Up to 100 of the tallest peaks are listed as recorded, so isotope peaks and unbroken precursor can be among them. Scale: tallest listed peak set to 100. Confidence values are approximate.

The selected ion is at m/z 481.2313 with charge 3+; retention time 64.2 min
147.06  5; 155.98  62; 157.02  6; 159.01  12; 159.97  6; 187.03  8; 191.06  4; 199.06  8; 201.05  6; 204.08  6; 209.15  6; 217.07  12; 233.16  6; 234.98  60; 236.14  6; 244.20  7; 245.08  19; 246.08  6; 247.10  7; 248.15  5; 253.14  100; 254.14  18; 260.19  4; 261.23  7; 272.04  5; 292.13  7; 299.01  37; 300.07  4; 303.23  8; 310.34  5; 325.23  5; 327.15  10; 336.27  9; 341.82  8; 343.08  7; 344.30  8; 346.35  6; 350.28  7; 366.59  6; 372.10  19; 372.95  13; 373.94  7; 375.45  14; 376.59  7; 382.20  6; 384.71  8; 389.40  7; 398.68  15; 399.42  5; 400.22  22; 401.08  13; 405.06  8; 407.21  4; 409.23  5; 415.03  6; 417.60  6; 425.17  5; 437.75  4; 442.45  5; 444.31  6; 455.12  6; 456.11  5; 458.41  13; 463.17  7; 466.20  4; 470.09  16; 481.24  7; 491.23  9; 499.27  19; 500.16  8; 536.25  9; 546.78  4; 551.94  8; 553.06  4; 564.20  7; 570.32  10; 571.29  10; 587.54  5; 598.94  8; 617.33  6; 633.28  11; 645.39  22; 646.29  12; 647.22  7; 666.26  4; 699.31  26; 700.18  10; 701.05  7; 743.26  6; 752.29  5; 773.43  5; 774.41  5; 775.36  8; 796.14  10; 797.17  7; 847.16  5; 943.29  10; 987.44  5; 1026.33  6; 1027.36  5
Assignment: YYKDEPFVFPH
Match confidence: 0.99
Modified residues: none
Formula: C72H92N14O18
Calculated monoisotopic mass: 1440.6714 Da
Matched intensity: 40%
Bond coverage: 9 of 10
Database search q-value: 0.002
Organism: Filifactor alocis
Precursor neutral mass: 1440.672 Da
Termini: one end was not made by the enzyme
Residues the ladder does not order: none
Interpreted peaks: 253.14 (y2); 155.98 (y1); 234.98 (y2-H2O); 299.01 (a2); 699.31 (b5); 400.22 (y3); 499.27 (y4); 372.10 (y6 2+); 398.68 (b6 2+); 700.18 (b5 iso1); 943.29 (b7); 327.15 (b2); 570.32 (b4); 500.16 (y4 iso1); 382.20 (y3-H2O); 987.44 (y8)

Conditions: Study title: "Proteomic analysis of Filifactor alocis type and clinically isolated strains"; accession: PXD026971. Sample source (organism): Filifactor alocis. The sample: material: cells; medium: fastidious anaerobe agar; time: 3 days; extract: tryptic digest (PreOmics iST). Proteolysis was carried out with trypsin. Setup: Orbitrap Fusion, HCD. Low-resolution MS/MS; allow 0.5 m/z on fragment masses.